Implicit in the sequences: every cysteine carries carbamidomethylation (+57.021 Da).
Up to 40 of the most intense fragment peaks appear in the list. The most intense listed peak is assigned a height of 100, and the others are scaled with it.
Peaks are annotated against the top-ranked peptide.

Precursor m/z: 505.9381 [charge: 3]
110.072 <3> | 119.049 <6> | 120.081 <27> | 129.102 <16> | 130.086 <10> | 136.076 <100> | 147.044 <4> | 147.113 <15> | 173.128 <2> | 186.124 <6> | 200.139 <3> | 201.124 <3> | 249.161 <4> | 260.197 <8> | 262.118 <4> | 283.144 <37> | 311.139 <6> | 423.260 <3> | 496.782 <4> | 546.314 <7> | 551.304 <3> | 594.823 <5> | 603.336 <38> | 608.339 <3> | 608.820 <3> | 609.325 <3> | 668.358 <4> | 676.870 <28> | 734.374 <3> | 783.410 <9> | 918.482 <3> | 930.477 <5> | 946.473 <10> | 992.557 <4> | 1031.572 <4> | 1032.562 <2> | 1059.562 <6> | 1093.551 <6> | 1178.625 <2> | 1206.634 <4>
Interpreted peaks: y1 (147.113) | y2 (260.197) | y3 (423.260) | y5 (608.339) | y8 (992.557) | y8++ (496.782) | y9++ (546.314) | y10++ (603.336) | y11++ (676.870) | b2 (311.139) | b9 (1093.551) | y1-H2O (129.102) | y1-NH3 (130.086) | y10-NH3++ (594.823) | y11-NH3++ (668.358) | a2 (283.144) | int(FN) (262.118) | imm. F (120.081) | imm. Y (136.076)
Candidate: YFNVERVGQYLK (confidence 99%)
Elemental formula: C71H106N18O19
Precursor error: +2.8 ppm
Intensity explained: 79%
Bond coverage: 8 of 11
Neutral mass: 1514.792 Da

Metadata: Derived from Homo sapiens. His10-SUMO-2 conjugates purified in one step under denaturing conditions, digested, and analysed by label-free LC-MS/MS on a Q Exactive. Sample details: strain: U2OS; treatment: untreated; time: 0 h; extract: His10-SUMO-2 conjugate purification (denaturing). The enzyme used for digestion was trypsin. Fragmentation by HCD.